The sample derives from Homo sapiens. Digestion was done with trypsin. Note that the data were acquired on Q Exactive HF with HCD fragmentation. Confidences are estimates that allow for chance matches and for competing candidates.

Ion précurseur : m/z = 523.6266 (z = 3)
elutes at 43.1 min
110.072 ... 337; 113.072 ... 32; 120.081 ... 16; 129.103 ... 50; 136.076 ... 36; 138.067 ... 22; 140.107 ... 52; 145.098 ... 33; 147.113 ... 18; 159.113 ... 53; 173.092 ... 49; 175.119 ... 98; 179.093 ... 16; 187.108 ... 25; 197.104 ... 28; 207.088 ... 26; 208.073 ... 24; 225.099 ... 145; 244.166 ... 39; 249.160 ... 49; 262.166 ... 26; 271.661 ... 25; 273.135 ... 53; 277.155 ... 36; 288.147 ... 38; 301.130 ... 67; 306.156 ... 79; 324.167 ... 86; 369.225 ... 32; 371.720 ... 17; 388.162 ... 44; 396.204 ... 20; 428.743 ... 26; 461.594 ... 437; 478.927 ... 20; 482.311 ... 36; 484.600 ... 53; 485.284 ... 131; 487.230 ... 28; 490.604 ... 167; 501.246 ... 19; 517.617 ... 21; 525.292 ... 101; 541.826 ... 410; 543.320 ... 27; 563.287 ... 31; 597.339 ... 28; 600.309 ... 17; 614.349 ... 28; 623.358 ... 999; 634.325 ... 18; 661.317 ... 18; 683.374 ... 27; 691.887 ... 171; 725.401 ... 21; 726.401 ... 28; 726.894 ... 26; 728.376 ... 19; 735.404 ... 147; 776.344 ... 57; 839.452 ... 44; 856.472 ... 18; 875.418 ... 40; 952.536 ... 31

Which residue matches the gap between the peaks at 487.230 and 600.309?
With a residue mass of 113.084, leucine or isoleucine (L/I) matches the gap of 113.079.

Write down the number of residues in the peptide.
The peptide is 13 residues long.

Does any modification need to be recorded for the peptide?
The answer is no.

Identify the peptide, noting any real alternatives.
VSHYIINSLPNRR (confidence 99%)

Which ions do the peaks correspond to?
175.119: y1 | 271.661: y4++ | 371.720: y6++ | 856.472: y7 | 428.743: y7++ | 485.284: y8++ | 541.826: y9++ | 623.358: y10++ | 691.887: y11++ | 461.594: y11+++ | 735.404: y12++ | 490.604: y12+++ | 187.108: b2 | 324.167: b3 | 487.230: b4 | 600.309: b5 | 525.292: y4-NH3 | 725.401: y6-NH3 | 839.452: y7-NH3 | 952.536: y8-NH3 | 614.349: y10-H2O++ | 683.374: y11-NH3++ | 726.401: y12-H2O++ | 726.894: y12-NH3++ | 306.156: b3-H2O | 159.113: a2 | 197.104: int SH-CO | 207.088: int SH-H2O | 225.099: int SH | 249.160: int YI-CO | 273.135: int HY-CO | 277.155: int YI | 301.130: int HY | 388.162: int SHY | 501.246: int SHYI | 110.072: imm. H | 136.076: imm. Y